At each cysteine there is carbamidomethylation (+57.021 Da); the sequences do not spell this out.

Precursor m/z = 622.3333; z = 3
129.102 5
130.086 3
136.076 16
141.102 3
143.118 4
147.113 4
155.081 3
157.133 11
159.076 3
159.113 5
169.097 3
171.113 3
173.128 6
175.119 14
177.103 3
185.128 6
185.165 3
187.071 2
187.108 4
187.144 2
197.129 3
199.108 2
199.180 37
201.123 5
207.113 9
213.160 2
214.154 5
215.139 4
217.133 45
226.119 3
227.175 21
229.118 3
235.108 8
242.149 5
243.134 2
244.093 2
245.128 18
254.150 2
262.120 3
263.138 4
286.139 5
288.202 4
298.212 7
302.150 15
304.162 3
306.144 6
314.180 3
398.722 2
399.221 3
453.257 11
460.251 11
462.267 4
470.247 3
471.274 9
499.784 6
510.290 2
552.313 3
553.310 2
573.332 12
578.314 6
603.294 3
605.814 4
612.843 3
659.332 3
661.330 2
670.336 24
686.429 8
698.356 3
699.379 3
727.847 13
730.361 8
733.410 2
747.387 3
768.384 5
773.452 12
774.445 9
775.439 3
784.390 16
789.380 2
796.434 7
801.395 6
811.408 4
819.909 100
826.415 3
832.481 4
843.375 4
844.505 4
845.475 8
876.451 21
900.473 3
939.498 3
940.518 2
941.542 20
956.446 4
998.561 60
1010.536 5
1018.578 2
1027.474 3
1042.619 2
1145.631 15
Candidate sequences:
1) LLALDEREEPFTLYR (99%)
Molecular formula: C85H133N21O26 | Calculated monoisotopic mass: 1863.9731 Da | Precursor mass error: +2.7 ppm | Backbone bonds with an ion: 11 of 14 | Neutral mass: 1863.978 Da
Annotated peaks:
136.076 → immonium Y
175.119 → y1
199.180 → a2
227.175 → b2
298.212 → b3
398.722 → y6 2+
552.313 → y4
605.814 → y9 2+
661.330 → y10-H2O 2+
670.336 → y10 2+
699.379 → y5
727.847 → y11 2+
784.390 → y12 2+
796.434 → y6
819.909 → y13 2+
876.451 → y14 2+
940.518 → b8
Apparently also in the isolation window: PFGPASLLGVER (2+), giving b2 245.128, b3 302.150, y2 304.162, y4 460.251, y5 573.332, y7 773.452, y9 941.542, y10 998.561, y11 1145.631

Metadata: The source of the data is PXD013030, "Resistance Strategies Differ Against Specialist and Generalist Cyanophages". Sample details: organism: Synechococcus; treatment: cyanophage infection. The proteins underwent trypsin digestion. How were the spectra acquired? On Q Exactive, using HCD.